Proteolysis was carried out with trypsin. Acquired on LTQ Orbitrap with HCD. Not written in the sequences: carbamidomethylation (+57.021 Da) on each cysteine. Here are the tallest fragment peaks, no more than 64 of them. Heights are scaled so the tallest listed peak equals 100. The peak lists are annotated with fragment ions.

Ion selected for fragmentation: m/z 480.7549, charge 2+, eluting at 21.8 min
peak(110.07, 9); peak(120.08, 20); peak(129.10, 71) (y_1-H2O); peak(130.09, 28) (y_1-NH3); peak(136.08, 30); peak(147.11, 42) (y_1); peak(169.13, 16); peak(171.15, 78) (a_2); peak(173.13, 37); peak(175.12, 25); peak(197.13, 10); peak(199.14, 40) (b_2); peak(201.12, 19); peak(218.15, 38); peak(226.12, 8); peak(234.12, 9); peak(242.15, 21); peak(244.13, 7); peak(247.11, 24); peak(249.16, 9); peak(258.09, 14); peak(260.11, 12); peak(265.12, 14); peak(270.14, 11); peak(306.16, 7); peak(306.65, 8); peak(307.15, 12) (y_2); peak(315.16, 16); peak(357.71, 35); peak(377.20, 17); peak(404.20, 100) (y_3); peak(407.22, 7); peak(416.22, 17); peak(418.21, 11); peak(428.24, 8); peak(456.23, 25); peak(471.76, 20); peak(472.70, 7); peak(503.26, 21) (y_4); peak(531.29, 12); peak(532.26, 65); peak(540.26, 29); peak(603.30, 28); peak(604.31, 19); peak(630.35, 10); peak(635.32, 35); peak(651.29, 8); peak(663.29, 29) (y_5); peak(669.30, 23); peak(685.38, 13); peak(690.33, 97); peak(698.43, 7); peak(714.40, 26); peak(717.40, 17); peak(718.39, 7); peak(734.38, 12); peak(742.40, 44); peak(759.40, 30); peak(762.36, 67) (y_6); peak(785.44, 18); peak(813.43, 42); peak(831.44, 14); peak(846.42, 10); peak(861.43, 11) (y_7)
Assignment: VVVCVPCK, very strong
Formula: C41H73N11O11S2
Calculated mass: 959.4932 Da
Mass error: +2.1 ppm
Cleavages seen: 7 of 7
Observed mass: 959.495 Da
Residues the ladder does not order: none